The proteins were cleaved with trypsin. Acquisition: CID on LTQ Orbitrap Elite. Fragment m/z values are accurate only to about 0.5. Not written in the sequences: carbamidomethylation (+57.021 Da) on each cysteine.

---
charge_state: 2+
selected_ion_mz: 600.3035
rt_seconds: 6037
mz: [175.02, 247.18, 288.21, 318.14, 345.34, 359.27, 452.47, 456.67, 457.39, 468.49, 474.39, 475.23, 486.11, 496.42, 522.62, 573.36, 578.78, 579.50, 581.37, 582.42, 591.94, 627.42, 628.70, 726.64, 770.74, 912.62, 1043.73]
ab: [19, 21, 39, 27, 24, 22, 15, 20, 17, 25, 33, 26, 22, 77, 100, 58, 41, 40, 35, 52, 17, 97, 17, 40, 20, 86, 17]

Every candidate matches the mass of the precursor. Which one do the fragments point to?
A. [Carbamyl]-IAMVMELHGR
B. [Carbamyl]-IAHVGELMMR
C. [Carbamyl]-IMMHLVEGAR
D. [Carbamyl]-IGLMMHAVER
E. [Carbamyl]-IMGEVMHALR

E.

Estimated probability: 0.90
Interpreted peaks: 175.02 y1 | 288.21 b2 or y2 | 345.34 b3 | 359.27 y3 | 474.39 b4 | 496.42 y4 | 522.62 y9++ | 573.36 b5 | 627.42 y5 | 726.64 y6 | 912.62 y8 | 1043.73 y9